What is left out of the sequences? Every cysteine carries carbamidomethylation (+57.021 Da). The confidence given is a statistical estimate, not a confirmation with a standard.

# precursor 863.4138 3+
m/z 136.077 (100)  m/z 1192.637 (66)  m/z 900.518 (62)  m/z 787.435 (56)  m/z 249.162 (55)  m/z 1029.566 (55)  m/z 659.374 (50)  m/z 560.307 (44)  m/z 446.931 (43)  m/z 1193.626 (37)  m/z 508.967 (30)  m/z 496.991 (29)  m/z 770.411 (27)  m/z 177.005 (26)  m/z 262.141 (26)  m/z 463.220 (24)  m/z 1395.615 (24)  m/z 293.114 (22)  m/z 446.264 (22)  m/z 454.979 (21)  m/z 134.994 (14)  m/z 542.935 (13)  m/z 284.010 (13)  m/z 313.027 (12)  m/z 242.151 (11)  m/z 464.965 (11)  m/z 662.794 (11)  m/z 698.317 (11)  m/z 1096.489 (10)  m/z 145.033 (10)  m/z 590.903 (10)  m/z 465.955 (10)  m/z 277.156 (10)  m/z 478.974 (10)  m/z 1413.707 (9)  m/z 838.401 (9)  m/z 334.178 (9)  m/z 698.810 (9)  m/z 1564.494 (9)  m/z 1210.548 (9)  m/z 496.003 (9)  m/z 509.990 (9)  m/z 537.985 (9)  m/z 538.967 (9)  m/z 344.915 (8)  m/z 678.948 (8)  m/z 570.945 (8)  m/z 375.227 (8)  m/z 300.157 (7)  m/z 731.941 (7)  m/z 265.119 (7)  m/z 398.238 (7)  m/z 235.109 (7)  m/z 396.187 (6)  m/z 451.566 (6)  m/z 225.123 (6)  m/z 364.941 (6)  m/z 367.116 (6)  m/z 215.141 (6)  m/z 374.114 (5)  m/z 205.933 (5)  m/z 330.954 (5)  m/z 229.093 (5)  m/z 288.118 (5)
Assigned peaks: y2 262.141 | y3 375.227 | y4 446.264 | y5 560.307 | y6 659.374 | y7 787.435 | y8 900.518 | y9 1029.566 | y10 1192.637 | b2 277.156 | b3 334.178 | b4 463.220 | b7 838.401 | b9 1096.489 | b12 1395.615 | y7-NH3 770.411 | a2 249.162 | internal NN 229.093 | internal AY 235.109 | internal IQ 242.151 | internal YE-CO 265.119 | internal YE 293.114 | internal GEL 300.157 | Y immonium 136.077
Best candidate: IYGELDFEENNAYEIQVNAIDK via the M+1 peak, probability 80%; alternatively IYGELDFEENN(deam)AYEIQVNAIDK, probability 5%; alternatively IYGELDFEEN(deam)NAYEIQVNAIDK, probability 5%
Protein: Protocadherin alpha-12 (PCDHA12, Q9UN75)

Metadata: Organism: Homo sapiens. Protease: trypsin. The technique used to fragment the peptides was HCD.